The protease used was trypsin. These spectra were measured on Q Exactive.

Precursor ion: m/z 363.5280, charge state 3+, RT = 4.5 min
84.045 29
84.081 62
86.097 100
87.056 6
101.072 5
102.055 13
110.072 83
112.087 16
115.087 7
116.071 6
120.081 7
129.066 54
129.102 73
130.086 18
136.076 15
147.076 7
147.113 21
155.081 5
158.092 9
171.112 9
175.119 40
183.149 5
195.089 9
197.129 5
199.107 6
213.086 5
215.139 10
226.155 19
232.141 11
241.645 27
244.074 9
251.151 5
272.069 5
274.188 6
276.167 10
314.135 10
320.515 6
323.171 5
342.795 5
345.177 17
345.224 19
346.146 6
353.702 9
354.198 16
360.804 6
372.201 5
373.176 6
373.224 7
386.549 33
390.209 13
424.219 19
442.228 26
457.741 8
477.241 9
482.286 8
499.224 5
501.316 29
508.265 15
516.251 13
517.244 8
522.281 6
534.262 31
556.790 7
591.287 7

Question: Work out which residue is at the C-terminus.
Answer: Arginine (R)

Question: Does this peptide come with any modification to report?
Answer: None.

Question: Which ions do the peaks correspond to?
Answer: 175.12 = y1+ | 276.17 = y2+ | 390.21 = y3+ | 477.24 = y4+ | 534.26 = y5+ | 226.16 = b2+ | 442.23 = b4+ | 158.09 = y1-NH3+ | 372.20 = y3-H2O+ | 516.25 = y5-H2O+ | 323.17 = b3-H2O+ | 424.22 = b4-H2O+ | 314.14 = internal-PDT | 84.08 = imm K-NH3 | 86.10 = imm L/I | 87.06 = imm N | 112.09 = imm R-NH3

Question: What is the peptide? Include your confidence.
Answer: KPDTLGSNTR
Confidence: near certain, 99%

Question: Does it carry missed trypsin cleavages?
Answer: No missed cleavages.